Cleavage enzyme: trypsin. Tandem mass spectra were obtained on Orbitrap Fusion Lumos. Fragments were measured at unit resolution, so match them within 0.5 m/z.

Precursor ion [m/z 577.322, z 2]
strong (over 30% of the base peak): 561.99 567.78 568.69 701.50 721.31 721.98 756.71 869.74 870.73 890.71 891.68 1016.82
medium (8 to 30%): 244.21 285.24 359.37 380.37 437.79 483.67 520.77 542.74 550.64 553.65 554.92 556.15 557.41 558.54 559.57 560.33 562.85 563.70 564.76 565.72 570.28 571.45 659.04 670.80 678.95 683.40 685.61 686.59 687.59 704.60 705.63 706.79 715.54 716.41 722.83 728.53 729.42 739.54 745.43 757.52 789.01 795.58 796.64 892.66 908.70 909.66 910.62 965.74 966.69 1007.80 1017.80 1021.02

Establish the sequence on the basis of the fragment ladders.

The precursor sits at m/z 577.322 with charge 2+, so the neutral mass is 1152.629 Da.

y series, read from the C-terminus, beginning at water plus a proton (19.018):
y 359.37: +340.35 = an unread stretch
y 571.45: +212.08 = a mass that would fit D + P, or L/I + V
y 685.61: +114.16 = N
y 756.71: +71.10 = A
y 869.74: +113.03 = L/I
y 1016.82: +147.08 = F
MH+ exceeds the last y ion by 136.82, corresponding to H

b series, read from the N-terminus, starting from a proton (1.007):
b2 285.24: +284.23 = a mass that would fit F + H, or H + M(+15.99), or K/Q + R
b 795.58: +510.34 = an unread stretch
b 908.70: +113.12 = L/I
b 1007.80: +99.10 = V
Remainder from the last b ion to MH+ minus water: 127.83 = K/Q

So far the sequence reads HFLAN[212.08 Da]LV(K/Q), with masses in place of the unread parts. L = Leu or Ile.

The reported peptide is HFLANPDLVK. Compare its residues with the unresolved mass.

The gap of 212.08 is PD, calculated 212.080.
Whole peptide: calculated 1152.629 Da, measured 1152.629.

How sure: very high, 99%
Peak annotations: 285.24 is b2, 359.37 is y3, 380.37 is b3-H2O, 568.69 is precursor-H2O++, 571.45 is y5, 685.61 is y6, 756.71 is y7, 757.52 is y7 isotope, 795.58 is b7, 796.64 is b7 isotope, 869.74 is y8, 870.73 is y8 isotope, 890.71 is b8-H2O, 891.68 is b8-H2O isotope, 908.70 is b8, 1007.80 is b9, 1016.82 is y9, 1017.80 is y9 isotope